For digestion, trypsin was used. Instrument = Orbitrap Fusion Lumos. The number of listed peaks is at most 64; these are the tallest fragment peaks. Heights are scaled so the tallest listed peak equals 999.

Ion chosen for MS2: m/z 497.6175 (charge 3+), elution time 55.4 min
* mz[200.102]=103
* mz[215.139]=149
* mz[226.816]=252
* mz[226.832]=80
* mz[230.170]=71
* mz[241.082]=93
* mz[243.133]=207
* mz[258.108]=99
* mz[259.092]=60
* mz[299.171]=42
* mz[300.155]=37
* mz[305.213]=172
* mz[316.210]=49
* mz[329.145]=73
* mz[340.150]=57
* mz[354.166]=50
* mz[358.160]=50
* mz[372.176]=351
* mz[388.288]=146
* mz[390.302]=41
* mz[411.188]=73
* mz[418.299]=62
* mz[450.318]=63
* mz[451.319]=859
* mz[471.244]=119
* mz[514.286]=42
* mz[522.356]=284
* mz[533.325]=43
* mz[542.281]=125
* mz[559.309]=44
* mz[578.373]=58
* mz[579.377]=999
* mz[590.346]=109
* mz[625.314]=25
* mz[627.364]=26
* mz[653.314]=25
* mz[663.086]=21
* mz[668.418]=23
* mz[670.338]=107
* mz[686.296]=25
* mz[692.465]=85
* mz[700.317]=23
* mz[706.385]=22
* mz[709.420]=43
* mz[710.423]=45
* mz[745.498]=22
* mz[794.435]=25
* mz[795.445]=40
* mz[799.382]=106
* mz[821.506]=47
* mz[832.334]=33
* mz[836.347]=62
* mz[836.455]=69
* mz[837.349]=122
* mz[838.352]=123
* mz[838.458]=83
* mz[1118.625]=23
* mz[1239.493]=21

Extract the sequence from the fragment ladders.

With m/z 497.6175 and charge 3+, the precursor has a neutral mass of 1489.831 Da.

y ladder (C-terminus first), start = water + proton (19.018):
y1 451.319: +432.301 = K(+304.21)
y2 522.356: +71.037 = A
y3 579.377: +57.021 = G
y4 692.465: +113.088 = L/I
y5 821.506: +129.041 = E
What remains between the final y ion and the whole peptide (MH+)? 669.33 = an unassigned stretch

Start at 1.007 (a proton) and follow the b series from the N-terminus:
b2 243.133: +242.126 = tentatively E + L/I, order unknown
b3 372.176: +129.043 = E
b4 471.244: +99.068 = V
b5 542.281: +71.037 = A
b6 670.338: +128.057 = Q
b7 799.382: +129.044 = E

The steps fix [242.126]EVAQELGAK[TMTpro], where a mass stands for residues that they leave open. Mass does not tell L from I, so L stands for either.

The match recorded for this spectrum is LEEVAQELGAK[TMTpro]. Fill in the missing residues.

The gap of 242.126 is LE, calculated 242.127.
Its calculated mass is 1489.831 Da, and the precursor gives 1489.831.

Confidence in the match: near certain
Ion assignments: 200.102 (int(AQ)); 215.139 (a2); 241.082 (int(EE-H2O)); 243.133 (b2); 258.108 (int(QE)); 259.092 (int(EE)); 299.171 (int(VAQ)); 300.155 (int(EVA)); 305.213 (whole tag); 329.145 (int(AQE)); 340.150 (int(EEV-H2O)); 354.166 (b3-H2O); 358.160 (int(EEV)); 372.176 (b3); 451.319 (y1); 471.244 (b4); 514.286 (a5); 522.356 (y2); 542.281 (b5); 579.377 (y3); 653.314 (b6-NH3); 670.338 (b6); 692.465 (y4); 799.382 (b7); 821.506 (y5)